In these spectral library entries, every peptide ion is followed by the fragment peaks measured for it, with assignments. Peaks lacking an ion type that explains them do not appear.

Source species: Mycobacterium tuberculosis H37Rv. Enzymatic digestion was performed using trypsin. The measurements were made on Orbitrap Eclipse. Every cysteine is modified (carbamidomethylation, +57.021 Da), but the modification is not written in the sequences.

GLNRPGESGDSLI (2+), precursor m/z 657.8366
132.101 (Intensität 12) y1
143.118 (Intensität 17) a2
171.113 (Intensität 7) b2
173.128 (Intensität 12) int. SL-CO
183.112 (Intensität 4) int. SL-H2O
201.123 (Intensität 7) int. SL
245.186 (Intensität 17) y2
260.087 (Intensität 7) int. SGD
268.129 (Intensität 4) b3-NH3
347.120 (Intensität 5) int. SGDS
413.262 (Intensität 5) a4
434.719 (Intensität 4) b9 2+
441.257 (Intensität 35) b4
492.231 (Intensität 8) b10 2+
526.744 (Intensität 21) b11-H2O 2+
535.748 (Intensität 28) b11 2+
543.205 (Intensität 9) int. PGESGD
583.285 (Intensität 7) b12-H2O 2+
592.289 (Intensität 11) b12 2+
629.328 (Intensität 7) y12 2+
724.374 (Intensität 26) b7
811.408 (Intensität 10) b8
868.431 (Intensität 7) b9
874.417 (Intensität 9) y9
983.454 (Intensität 50) b10
1030.523 (Intensität 4) y10
1042.493 (Intensität 9) a11
1052.477 (Intensität 65) b11-H2O
1070.487 (Intensität 100) b11
1144.562 (Intensität 8) y11
1155.578 (Intensität 21) a12
1183.571 (Intensität 37) b12
Estimated probability: 99%